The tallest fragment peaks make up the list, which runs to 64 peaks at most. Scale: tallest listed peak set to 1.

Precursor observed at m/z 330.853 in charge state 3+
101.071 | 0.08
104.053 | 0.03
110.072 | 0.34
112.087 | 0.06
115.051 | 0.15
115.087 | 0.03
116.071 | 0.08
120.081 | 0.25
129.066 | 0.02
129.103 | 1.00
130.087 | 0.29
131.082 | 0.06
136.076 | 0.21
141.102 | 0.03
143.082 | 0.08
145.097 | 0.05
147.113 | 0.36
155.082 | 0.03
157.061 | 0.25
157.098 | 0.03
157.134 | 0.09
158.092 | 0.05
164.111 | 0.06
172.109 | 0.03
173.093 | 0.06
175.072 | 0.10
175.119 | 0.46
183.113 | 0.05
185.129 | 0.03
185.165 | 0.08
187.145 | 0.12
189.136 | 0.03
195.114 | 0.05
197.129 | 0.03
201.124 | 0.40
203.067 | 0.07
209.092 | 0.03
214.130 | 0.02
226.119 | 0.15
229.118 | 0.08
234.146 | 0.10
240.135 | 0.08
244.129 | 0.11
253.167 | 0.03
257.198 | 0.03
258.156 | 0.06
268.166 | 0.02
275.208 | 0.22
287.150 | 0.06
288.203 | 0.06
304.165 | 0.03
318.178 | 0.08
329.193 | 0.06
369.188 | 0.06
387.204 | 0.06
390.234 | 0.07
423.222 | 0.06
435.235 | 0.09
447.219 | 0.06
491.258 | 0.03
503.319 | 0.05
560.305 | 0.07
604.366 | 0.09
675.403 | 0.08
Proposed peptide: SDIATIDKK
Match confidence: 0.99
Chemical formula: C42H75N11O16
Calculated mass: 989.5393 Da
Bond coverage: 7 of 8
From protein: Autophagy-related protein 8 (apg-6, Q8WZY7)
Protein positions: 39-47
Species: Neurospora crassa
Neutral mass: 989.537 Da
Stretches of unproven order: S1-D2
Annotated peaks: 129.103 is y1-H2O, 130.087 is y1-NH3, 147.113 is y1, 175.072 is a2, 203.067 is b2, 257.198 is y2-H2O, 275.208 is y2, 390.234 is y3, 503.319 is y4, 604.366 is y5, 675.403 is y6

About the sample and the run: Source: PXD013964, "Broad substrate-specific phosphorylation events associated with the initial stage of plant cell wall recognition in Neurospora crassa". The sample was sourced from Neurospora crassa. Recorded for this sample: strain: FGSC 2489; genotype: wild type; medium: Vogel's salts, pre-grown on 2% sucrose; treatment: cellobiose; dose: 0.5%; time: 2 minute. Cleavage enzyme: trypsin. Instrument | Q Exactive.